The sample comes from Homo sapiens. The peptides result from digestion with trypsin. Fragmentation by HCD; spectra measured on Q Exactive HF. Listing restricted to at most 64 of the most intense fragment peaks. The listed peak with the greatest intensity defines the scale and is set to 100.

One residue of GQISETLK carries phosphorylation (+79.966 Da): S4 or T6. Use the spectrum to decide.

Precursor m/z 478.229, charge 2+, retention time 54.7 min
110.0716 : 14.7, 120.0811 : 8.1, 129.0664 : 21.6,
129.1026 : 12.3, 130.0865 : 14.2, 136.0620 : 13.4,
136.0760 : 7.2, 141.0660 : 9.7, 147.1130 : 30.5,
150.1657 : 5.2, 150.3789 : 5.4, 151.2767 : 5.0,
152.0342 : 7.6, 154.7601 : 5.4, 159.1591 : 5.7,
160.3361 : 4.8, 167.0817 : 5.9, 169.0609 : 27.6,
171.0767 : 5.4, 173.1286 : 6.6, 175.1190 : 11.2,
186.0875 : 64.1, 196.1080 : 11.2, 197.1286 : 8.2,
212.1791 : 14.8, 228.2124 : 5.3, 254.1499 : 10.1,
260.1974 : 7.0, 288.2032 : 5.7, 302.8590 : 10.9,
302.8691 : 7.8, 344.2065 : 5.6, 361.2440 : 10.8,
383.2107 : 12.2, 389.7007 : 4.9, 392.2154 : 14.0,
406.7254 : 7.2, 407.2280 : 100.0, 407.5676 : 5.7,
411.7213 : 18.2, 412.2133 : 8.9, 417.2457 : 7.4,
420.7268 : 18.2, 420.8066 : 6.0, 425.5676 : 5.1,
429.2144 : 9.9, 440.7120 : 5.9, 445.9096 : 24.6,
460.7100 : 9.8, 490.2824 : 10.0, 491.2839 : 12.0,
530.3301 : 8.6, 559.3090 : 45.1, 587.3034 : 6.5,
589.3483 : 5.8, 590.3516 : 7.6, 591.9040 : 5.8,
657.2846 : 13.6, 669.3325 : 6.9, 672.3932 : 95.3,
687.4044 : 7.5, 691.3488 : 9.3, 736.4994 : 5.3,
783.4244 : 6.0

Take y3 at 361.2440 and y4 at 490.2824: this evidence fits S4 and not T6. The location is S4: GQIS(ph)ETLK.

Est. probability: 0.98
Interpreted peaks:
* 672.3932 = y6-98
* 186.0875 = b2
* 559.3090 = y5-98
* 147.1130 = y1
* 169.0609 = b2-17
* 130.0865 = y1-17
* 657.2846 = y5
* 129.1026 = y1-18
* 361.2440 = y3
* 490.2824 = y4
* 260.1974 = y2
* 440.7120 = y7-18(2+)